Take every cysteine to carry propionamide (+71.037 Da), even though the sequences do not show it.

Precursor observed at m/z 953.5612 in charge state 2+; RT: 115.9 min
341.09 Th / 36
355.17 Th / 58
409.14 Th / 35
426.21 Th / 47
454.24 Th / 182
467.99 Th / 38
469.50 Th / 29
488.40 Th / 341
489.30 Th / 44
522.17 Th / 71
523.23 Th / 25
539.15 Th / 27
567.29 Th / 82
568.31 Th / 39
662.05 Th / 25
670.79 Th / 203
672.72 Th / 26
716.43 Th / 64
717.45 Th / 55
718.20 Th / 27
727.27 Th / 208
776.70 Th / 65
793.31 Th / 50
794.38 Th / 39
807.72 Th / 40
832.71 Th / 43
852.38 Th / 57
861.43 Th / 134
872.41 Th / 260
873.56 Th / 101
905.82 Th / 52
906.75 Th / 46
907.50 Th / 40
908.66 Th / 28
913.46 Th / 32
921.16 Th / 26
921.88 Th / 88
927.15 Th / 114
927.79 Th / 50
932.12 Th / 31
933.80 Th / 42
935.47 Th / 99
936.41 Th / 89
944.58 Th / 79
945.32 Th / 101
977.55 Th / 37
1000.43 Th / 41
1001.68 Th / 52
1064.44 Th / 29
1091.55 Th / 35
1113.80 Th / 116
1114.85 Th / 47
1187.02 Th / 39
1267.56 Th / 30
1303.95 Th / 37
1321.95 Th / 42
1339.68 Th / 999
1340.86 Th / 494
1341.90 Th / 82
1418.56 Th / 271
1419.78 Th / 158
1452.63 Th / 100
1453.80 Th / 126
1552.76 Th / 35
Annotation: 488.40 is y5; 716.43 is y7; 872.41 is y9; 1000.43 is y10; 1113.80 is y11; 1339.68 is y13; 670.79 is y13++; 1452.63 is y14; 727.27 is y14++; 861.43 is y17++; 355.17 is b4; 454.24 is b5; 567.29 is b6; 793.31 is b8; 1091.55 is b11; 1303.95 is b13; 1418.56 is b14; 426.21 is a5; 944.58 is p-H2O++; 945.32 is p-NH3++; 489.30 is y5 13C; 568.31 is b6 13C; 873.56 is y9 13C; 1114.85 is y11 13C; 1340.86 is y13 13C
ID: AIGLVIPELKGVLDGGAQR - near certain
Formula: C85H148N24O25
Monoisotopic mass: 1905.1047 Da
Intensity explained: 67%
Backbone bonds with an ion: 11 of 18
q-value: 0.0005
Protein's organism: Eubacterium maltosivorans
Precursor neutral mass: 1905.108 Da
Order not fixed by the main ion series: A1-I2, G3-L4, P7-E8, G15-R19

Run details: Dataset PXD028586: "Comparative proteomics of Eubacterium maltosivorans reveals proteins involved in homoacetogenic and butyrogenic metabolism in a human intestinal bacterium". Sample: Eubacterium maltosivorans. Sample details: material: cells; time: late exponential phase. Digestion protease: trypsin. Spectra were acquired by CID fragmentation; the instrument was LTQ Orbitrap. Fragment m/z values are accurate only to about 0.5.